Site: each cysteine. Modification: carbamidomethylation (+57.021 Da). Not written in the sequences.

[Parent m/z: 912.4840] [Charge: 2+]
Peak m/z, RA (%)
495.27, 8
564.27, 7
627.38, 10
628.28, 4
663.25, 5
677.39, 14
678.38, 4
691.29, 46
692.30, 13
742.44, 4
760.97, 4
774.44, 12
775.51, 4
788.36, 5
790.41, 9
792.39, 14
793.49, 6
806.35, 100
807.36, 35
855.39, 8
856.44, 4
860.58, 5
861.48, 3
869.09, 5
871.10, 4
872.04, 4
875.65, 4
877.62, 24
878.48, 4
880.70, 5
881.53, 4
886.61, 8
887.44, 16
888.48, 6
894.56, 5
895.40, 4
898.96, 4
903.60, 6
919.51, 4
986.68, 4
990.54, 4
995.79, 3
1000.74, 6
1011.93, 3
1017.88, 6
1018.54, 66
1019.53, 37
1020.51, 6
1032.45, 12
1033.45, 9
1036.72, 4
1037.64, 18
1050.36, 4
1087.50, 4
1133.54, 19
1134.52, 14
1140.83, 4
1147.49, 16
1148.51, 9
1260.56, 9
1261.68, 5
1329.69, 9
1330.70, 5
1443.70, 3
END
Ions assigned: 495.27 = y4, 691.29 = y6 +PV, 806.35 = y7 +D, 919.51 = y8 +L, 1032.45 = y9 +I, 1147.49 = y10 +D, 1260.56 = y11 +L, 760.97 = y13 2+ +FI, 564.27 = b5, 677.39 = b6 +L, 792.39 = b7 +D, 1018.54 = b9 +IL, 1133.54 = b10 +D, 1329.69 = b12 +PV, 1443.70 = b13 +N, 788.36 = y7-H2O, 774.44 = b7-H2O, 887.44 = b8-H2O, 990.54 = a9, 903.60 = parent-H2O 2+, 678.38 = b6 isotope, 692.30 = y6 isotope, 775.51 = b7-H2O isotope, 793.49 = b7 isotope, 807.36 = y7 isotope, 888.48 = b8-H2O isotope, 1019.53 = b9 isotope, 1033.45 = y9 isotope, 1134.52 = b10 isotope, 1148.51 = y10 isotope, 1261.68 = y11 isotope, 1330.70 = b12 isotope
Best match: GFVFILDILDPVNSM(ox)K - high, 99%
Error: -0.3 ppm
Intensity explained: 74%
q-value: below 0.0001
Order not fixed by the main ion series: G1-V3, F4-I5, P11-V12, S14-K16

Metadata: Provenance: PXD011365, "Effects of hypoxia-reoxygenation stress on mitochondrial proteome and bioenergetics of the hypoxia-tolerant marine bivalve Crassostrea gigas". Organism of origin: Magallana gigas. Conditions of this sample: material: gill mitochondria; extract: phosphoprotein-enriched mitochondrial proteins. The peptides result from digestion with trypsin. Expect fragment mass errors of up to 0.5 m/z.